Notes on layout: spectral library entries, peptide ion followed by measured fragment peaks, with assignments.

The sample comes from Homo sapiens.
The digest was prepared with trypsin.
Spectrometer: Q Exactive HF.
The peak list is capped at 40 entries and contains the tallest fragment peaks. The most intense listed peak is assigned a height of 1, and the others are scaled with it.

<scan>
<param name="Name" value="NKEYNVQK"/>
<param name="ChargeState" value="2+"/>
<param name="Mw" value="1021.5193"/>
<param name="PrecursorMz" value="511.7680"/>
<masses>101.072 103.068 110.072 129.103 129.967 130.087 136.076 147.114 175.119 184.109 209.092 225.137 226.119 228.135 240.135 241.118 243.145 244.165 246.156 251.150 257.160 258.145 268.127 275.171 286.139 310.138 337.153 355.184 372.181 374.239 407.158 412.261 446.239 454.745 459.739 503.260 644.304 651.345 780.393</masses>
<heights>0.07 0.03 0.14 1.00 0.04 0.20 0.04 0.31 0.07 0.06 0.31 0.05 0.14 0.05 0.07 0.03 0.06 0.08 0.07 0.05 0.06 0.19 0.06 0.14 0.04 0.03 0.06 0.04 0.04 0.05 0.07 0.05 0.05 0.08 0.14 0.06 0.05 0.21 0.25</heights>
<ion>"imm Q" "" "" "y1-H2O" "" "y1-NH3" "imm Y" "y1" "" "" "" "b2-H2O" "b2-NH3" "internal VQ" "" "" "b2" "" "" "" "y2-H2O" "y2-NH3" "b4 2+" "y2" "" "" "" "" "" "y3" "internal EYN" "" "" "y7 2+" "" "precursor-NH3 2+" "" "y5" "y6"</ion>
</scan>
Certainty: 99%

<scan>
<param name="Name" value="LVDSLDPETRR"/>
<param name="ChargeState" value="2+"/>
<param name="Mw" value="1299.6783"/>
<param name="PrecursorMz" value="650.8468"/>
<masses>110.072 129.102 175.119 185.165 204.230 208.744 213.159 305.975 328.185 329.684 329.944 432.267 435.740 487.256 641.333 658.358 756.359 974.107 1045.090 1071.493 1072.458</masses>
<heights>0.04 0.10 0.31 0.30 0.04 0.04 0.16 0.08 0.06 1.00 0.05 0.05 0.05 0.32 0.10 0.39 0.05 0.05 0.05 0.06 0.05</heights>
<ion>"" "" "y1" "a2" "" "" "b2" "" "b3" "y5 2+" "" "y3" "" "y8 2+" "y5-NH3" "y5" "y6-NH3" "" "" "" ""</ion>
</scan>
Certainty: 99%

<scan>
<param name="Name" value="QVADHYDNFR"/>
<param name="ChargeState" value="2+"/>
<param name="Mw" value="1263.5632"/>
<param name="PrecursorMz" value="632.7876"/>
<masses>101.071 110.071 120.081 126.574 129.102 147.113 175.119 182.128 183.113 200.139 209.443 210.124 211.108 246.181 268.166 322.187 324.129 351.167 357.250 369.176 387.187 396.189 426.192 436.230 486.255 506.237 510.231 519.224 534.232 551.257 600.316 614.351 615.270 623.780 624.276 626.324 714.318 851.385 966.406 1037.447</masses>
<heights>0.09 0.42 0.07 0.06 0.30 0.11 0.38 0.41 0.55 0.61 0.10 0.27 0.12 0.07 0.12 0.06 0.12 0.08 0.08 0.21 0.09 0.23 0.44 0.38 0.07 0.06 0.06 0.08 0.09 0.31 0.12 1.00 0.22 0.35 0.45 0.12 0.59 0.61 0.12 0.50</heights>
<ion>"a1" "imm H" "imm F" "" "" "" "y1" "" "" "a2" "" "b2-H2O" "b2-NH3" "" "" "y2" "internal ADH" "" "" "" "" "b4-H2O" "y6 2+" "y3" "" "" "" "y8 2+" "b5-NH3" "b5" "" "" "" "precursor-H2O 2+" "precursor-NH3 2+" "" "b6" "y6" "y7" "y8"</ion>
</scan>
Certainty: 99%